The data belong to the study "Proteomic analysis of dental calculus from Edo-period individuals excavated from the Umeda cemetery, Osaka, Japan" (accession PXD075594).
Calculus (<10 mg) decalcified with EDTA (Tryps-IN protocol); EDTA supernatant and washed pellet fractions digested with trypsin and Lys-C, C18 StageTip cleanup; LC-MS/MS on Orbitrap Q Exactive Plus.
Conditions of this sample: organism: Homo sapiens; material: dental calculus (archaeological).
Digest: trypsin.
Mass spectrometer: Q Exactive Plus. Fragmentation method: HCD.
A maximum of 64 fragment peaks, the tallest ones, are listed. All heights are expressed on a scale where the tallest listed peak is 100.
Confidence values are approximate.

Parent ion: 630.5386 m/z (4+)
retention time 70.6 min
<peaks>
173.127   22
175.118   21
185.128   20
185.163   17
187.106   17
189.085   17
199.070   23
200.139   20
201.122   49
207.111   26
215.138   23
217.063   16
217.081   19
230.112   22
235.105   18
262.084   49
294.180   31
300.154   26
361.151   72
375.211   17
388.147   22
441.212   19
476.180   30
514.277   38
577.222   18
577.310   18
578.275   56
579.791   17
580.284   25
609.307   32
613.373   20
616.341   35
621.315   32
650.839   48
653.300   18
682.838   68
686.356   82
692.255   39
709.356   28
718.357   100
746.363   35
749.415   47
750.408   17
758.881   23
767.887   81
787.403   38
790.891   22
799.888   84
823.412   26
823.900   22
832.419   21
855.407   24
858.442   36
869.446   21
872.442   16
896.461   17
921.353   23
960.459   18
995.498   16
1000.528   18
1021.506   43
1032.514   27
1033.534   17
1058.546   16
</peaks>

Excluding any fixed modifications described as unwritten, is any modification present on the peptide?
Yes, this peptide has oxidation on M1 and oxidation on M19.

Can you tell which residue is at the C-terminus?
Lysine (K)

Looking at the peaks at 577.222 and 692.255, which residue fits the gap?
The difference is 115.033, which corresponds to aspartate (D), residue mass 115.027.

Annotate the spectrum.
b2 = 262.08, y2 = 294.18, b3 = 361.15, y3 = 441.21, b4 = 476.18, y4-CH4SO = 514.28, b5 = 577.22, y10-CH4SO++ = 577.31, y4 = 578.28, y10++ = 609.31, y11-CH4SO++ = 650.84, y11++ = 682.84, y12-CH4SO++ = 686.36, b6 = 692.26, y12-H2O++ = 709.36, y12++ = 718.36, y13-CH4SO++ = 767.89, y13-H2O++ = 790.89, y13++ = 799.89, y14-NH3++ = 855.41, y8-CH4SO = 896.46, b8 = 921.35, y8 = 960.46

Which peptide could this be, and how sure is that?
M(ox)NVDTDTQYAFTRPVADHM(ox)FK
Confidence in the match: confident